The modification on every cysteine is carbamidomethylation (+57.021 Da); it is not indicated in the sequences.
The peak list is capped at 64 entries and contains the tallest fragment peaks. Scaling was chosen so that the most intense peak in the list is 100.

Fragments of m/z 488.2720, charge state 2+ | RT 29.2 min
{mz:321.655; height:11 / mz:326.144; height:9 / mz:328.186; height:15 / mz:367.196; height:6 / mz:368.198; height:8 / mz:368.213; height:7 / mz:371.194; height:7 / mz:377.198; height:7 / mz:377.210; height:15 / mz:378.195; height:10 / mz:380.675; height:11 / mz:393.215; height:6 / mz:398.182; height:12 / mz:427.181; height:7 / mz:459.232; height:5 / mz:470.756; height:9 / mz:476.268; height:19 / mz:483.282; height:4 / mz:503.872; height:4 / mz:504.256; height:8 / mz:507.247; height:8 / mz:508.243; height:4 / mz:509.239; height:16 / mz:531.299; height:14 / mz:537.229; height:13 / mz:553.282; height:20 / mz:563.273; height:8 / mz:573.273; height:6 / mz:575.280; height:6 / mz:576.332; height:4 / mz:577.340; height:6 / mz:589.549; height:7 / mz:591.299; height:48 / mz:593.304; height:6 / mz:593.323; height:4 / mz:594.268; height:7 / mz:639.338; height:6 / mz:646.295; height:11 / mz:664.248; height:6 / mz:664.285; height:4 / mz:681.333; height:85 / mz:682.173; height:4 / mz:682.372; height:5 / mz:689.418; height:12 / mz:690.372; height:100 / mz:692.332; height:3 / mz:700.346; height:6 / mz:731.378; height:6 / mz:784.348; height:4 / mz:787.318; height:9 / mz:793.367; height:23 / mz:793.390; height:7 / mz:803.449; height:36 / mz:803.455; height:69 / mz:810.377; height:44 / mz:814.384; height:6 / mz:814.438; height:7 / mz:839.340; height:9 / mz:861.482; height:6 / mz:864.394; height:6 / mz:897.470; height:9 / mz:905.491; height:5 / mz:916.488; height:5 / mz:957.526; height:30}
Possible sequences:
#1 ATIVDVTEK: 99%
Modifications: none
Elemental formula: C42H74N10O16
Calculated mass: 974.5284 Da
Precursor error: +1.0 ppm
Explained intensity: 26%
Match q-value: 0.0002
Measured neutral mass: 974.529 Da
Order not shown by the fragments: A1-T2, T7-K9
Assignments:
  328.19 internal-IVD
  377.20 y3
  476.27 y4
  591.30 y5
  682.37 b7-H2O
  690.37 y6
  803.45 y7

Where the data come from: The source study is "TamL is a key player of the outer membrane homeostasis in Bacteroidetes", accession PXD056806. Organism of origin: Flavobacterium johnsoniae. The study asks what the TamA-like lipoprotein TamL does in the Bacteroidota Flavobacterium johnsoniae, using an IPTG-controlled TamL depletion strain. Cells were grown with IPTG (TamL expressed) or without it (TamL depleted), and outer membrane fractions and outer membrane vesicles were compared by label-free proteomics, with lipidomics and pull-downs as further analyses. Sample conditions: medium: CYE medium. Proteolytic enzyme: trypsin. The peptides were measured on timsTOF Pro.